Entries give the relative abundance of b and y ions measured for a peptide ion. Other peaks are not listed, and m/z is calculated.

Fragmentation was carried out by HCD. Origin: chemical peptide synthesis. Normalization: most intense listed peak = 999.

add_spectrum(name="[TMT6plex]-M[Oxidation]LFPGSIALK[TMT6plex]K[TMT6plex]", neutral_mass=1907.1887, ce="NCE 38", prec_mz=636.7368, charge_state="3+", peak_list={
    376.276: (200, "y_1"),
    377.206: (100, "b_1"),
    423.812: (100, "y_3^2"),
    459.331: (150, "y_4^2"),
    490.290: (100, "b_2"),
    515.873: (50, "y_5^2"),
    587.900: (100, "y_7^2"),
    636.426: (999, "y_8^2"),
    709.960: (200, "y_9^2"),
    733.534: (100, "y_2"),
    766.502: (100, "y_10^2"),
    917.655: (100, "y_4"),
    1271.845: (100, "y_8")
})

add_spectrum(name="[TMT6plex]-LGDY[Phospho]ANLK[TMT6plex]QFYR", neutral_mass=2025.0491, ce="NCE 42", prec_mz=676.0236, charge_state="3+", peak_list={
    175.119: (759, "y_1"),
    338.182: (200, "y_2"),
    343.254: (440, "b_1"),
    400.276: (160, "b_2"),
    485.251: (160, "y_3"),
    485.787: (60, "y_5^2"),
    515.303: (999, "b_3"),
    542.329: (110, "y_6^2"),
    599.351: (50, "y_7^2"),
    613.309: (230, "y_4"),
    634.869: (60, "y_8^2"),
    707.381: (230, "b_8^2"),
    756.384: (120, "y_9^2"),
    758.332: (260, "b_4"),
    771.410: (80, "b_9^2"),
    829.369: (110, "b_5"),
    842.408: (100, "y_11^2"),
    844.944: (30, "b_10^2"),
    926.476: (120, "b_11^2"),
    943.412: (180, "b_6"),
    970.567: (60, "y_5"),
    1056.496: (50, "b_7"),
    1197.694: (30, "y_7"),
    1268.731: (30, "y_8")
})

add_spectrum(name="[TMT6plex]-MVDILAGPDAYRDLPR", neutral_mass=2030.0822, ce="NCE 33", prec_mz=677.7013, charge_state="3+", peak_list={
    175.119: (200, "y_1"),
    272.172: (100, "y_2"),
    361.211: (110, "b_1"),
    385.256: (589, "y_3"),
    445.746: (609, "y_7^2"),
    460.279: (140, "b_2"),
    500.283: (60, "y_4"),
    575.306: (470, "b_3"),
    580.296: (50, "y_10^2"),
    615.815: (60, "y_11^2"),
    656.384: (50, "y_5"),
    672.357: (90, "y_12^2"),
    688.390: (380, "b_4"),
    728.899: (500, "y_13^2"),
    766.411: (50, "b_12^2"),
    786.412: (100, "y_14^2"),
    801.474: (240, "b_5"),
    823.924: (999, "b_13^2"),
    835.947: (160, "y_15^2"),
    872.511: (150, "b_6"),
    880.466: (110, "b_14^2"),
    890.484: (40, "y_7"),
    928.993: (80, "b_15^2"),
    929.533: (140, "b_7"),
    1102.564: (20, "y_9"),
    1141.612: (130, "b_9"),
    1159.585: (20, "y_10")
})

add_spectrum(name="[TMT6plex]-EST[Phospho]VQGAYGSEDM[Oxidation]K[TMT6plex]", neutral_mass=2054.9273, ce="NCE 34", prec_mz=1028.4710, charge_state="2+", peak_list={
    359.213: (999, "b_1"),
    376.276: (529, "y_1"),
    446.245: (549, "b_2"),
    523.311: (719, "y_2"),
    638.338: (210, "y_3"),
    854.386: (440, "b_5"),
    911.434: (400, "y_6"),
    982.444: (260, "b_7"),
    1074.497: (270, "y_7"),
    1145.508: (250, "b_8"),
    1202.556: (370, "y_9"),
    1429.683: (170, "y_11")
})

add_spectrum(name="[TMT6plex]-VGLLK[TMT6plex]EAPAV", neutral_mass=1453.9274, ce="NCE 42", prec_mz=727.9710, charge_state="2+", peak_list={
    189.123: (40, "y_2"),
    286.176: (220, "y_3"),
    329.239: (390, "b_1"),
    357.213: (40, "y_4"),
    386.260: (450, "b_2"),
    485.347: (300, "b_5^2"),
    499.344: (659, "b_3"),
    549.868: (999, "b_6^2"),
    585.387: (490, "b_7^2"),
    612.428: (370, "b_4"),
    633.913: (90, "b_8^2"),
    669.431: (70, "b_9^2"),
    843.514: (130, "y_6"),
    956.598: (70, "y_7"),
    969.686: (70, "b_5"),
    1098.729: (80, "b_6"),
    1126.703: (90, "y_9")
})

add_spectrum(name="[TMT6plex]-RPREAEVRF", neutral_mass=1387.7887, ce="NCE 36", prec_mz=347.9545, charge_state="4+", peak_list={
    166.086: (356, "y_1"),
    193.639: (423, "b_1^2"),
    213.813: (169, "b_3^3"),
    256.827: (305, "b_4^3"),
    280.506: (85, "b_5^3"),
    320.216: (119, "b_3^2"),
    322.187: (508, "y_2"),
    323.521: (559, "b_6^3"),
    356.543: (119, "b_7^3"),
    421.256: (999, "y_3"),
    483.324: (135, "b_2"),
    484.777: (356, "b_6^2"),
    502.270: (356, "y_8^2"),
    534.312: (169, "b_7^2"),
    550.298: (406, "y_4"),
    621.336: (271, "y_5"),
    750.378: (135, "y_6")
})

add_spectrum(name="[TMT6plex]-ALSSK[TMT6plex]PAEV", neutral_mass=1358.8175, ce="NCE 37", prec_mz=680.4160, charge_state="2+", peak_list={
    118.086: (20, "y_1"),
    247.129: (30, "y_2"),
    301.207: (609, "b_1"),
    414.291: (380, "b_2"),
    415.219: (170, "y_4"),
    473.310: (839, "b_5^2"),
    501.323: (240, "b_3"),
    521.837: (60, "b_6^2"),
    557.355: (450, "b_7^2"),
    588.355: (160, "b_4"),
    621.877: (999, "b_8^2"),
    772.477: (170, "y_5"),
    859.509: (160, "y_6"),
    945.613: (60, "b_5"),
    946.541: (280, "y_7"),
    1059.625: (220, "y_8")
})